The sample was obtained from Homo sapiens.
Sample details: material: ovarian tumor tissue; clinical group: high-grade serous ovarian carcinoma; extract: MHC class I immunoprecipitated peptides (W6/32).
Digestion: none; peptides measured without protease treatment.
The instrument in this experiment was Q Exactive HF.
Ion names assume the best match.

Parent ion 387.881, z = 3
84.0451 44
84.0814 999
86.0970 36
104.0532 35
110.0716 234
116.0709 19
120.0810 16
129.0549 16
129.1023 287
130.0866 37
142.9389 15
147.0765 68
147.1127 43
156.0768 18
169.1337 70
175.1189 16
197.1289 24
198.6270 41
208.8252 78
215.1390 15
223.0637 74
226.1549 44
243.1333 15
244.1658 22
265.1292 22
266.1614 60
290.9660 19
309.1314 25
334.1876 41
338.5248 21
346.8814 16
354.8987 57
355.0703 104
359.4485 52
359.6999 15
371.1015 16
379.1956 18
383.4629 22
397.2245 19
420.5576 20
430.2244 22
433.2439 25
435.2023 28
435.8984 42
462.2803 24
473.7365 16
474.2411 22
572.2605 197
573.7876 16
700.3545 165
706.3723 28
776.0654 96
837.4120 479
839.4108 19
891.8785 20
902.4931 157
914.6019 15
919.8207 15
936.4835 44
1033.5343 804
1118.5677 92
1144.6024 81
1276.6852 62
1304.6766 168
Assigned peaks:
84.0451,imm. E-H2O
84.0814,imm. K-NH3
104.0532,imm. M
110.0716,imm. H
226.1549,b2
334.1876,internal PVH
435.2023,y3
462.2803,b4
572.2605,y4
700.3545,y5
837.4120,y6
936.4835,y7
1033.5343,y8
Match: KPVHKHREM
Probability correct: 99%
Chemical formula: C50H84N18O12S
Calculated mass: 1160.6237 Da
Share of listed intensity explained: 58%
Bond coverage: 6 of 8
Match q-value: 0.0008
Source protein: Large ribosomal subunit protein eL15 (RPL15, P61313)
Stretches of unproven order: R7-M9